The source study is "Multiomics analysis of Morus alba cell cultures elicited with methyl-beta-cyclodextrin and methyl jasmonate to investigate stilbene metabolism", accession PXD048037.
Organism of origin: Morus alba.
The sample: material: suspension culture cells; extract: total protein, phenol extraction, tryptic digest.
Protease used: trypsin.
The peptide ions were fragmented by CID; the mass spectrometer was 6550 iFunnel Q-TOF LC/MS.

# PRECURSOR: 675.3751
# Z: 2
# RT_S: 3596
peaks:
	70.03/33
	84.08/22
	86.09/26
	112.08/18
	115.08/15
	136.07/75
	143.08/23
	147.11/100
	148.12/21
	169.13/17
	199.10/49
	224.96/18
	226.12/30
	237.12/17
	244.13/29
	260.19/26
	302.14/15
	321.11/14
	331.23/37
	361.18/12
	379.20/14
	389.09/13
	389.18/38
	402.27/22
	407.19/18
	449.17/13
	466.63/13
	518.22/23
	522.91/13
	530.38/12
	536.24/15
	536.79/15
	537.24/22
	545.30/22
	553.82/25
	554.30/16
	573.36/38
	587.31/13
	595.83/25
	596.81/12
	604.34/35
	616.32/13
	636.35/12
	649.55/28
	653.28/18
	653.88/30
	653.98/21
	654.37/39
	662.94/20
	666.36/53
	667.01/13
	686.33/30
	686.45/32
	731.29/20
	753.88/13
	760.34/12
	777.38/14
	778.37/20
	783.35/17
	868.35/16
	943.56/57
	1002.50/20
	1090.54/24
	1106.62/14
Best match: AATYEQIK[+43.0058]AAIK (0.90)
Modifications: carbamylation on K8
Calculated mass: 1348.7351 Da
Precursor error: +0.4 ppm
Neutral mass: 1348.736 Da
Fragment annotation:
147.11 → y1+ +K
260.19 → y2+ +I
331.23 → y3+ +A
402.27 → y4+ +A
573.36 → y5+ +K[+43.0058]
686.45 → y6+ +I
943.56 → y8+ +EQ
1106.62 → y9+ +Y
553.82 → y9++
604.34 → y10++ +T
143.08 → b2+ +AA
244.13 → b3+ +T
407.19 → b4+ +Y
536.24 → b5+ +E
777.38 → b7+ +QI
1090.54 → b10+ +K[+43.0058]AA
545.30 → y9-NH3++
595.83 → y10-NH3++
226.12 → b3-H2O+
389.18 → b4-H2O+
518.22 → b5-H2O+
760.34 → b7-NH3+
1002.50 → b9-NH3+
379.20 → a4+
666.36 → parent-H2O++
84.08 → imm(K-NH3)
86.09 → imm(L/I)
136.07 → imm(Y)